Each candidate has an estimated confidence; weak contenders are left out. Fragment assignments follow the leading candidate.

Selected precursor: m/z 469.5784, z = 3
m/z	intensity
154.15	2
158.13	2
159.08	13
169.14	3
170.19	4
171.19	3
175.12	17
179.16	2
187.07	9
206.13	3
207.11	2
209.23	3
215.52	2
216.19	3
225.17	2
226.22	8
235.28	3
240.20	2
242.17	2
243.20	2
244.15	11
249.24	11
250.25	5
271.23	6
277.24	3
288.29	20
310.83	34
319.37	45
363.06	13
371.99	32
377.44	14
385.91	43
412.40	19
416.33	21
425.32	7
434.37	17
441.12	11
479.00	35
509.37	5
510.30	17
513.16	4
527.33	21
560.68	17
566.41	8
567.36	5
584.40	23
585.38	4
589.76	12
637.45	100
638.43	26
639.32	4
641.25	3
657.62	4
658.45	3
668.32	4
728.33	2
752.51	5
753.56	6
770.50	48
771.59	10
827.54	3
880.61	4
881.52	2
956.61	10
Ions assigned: 159.08 is imm W, 175.12 is y1, 226.22 is y3^2+, 271.23 is y2-NH3, 288.29 is y2, 319.37 is y4^2+, 385.91 is b6^2+, 412.40 is y5^2+, 434.37 is y3-NH3, 441.12 is y6^2+, 479.00 is b7^2+, 509.37 is b4-H2O, 510.30 is b4-NH3, 527.33 is b4, 560.68 is b8^2+, 566.41 is b5-H2O, 584.40 is b5, 585.38 is b5 M+1, 637.45 is y4, 638.43 is y4 M+1, 752.51 is b6-H2O, 770.50 is b6, 771.59 is b6 M+1, 880.61 is y6, 881.52 is y6 M+1, 956.61 is b7
Proposed sequence: [+42.0106]-KNLEGWWYIR - 85%; or something else - 15%
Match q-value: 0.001; Protein: SH3 and PX domain-containing protein 2A (SH3PXD2A, Q5TCZ1); Protein's organism: Homo sapiens; Measured neutral mass: 1405.713 Da

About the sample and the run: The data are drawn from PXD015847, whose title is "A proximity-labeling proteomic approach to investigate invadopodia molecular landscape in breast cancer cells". The sample was prepared from Homo sapiens. Sample conditions: strain: MDA-MB-231; material: cells; extract: avidin pulldown of biotinylated proteins. Peptides were produced with trypsin as the protease. Analysis was carried out on LTQ Orbitrap Velos. Low-resolution MS/MS; allow 0.5 m/z on fragment masses.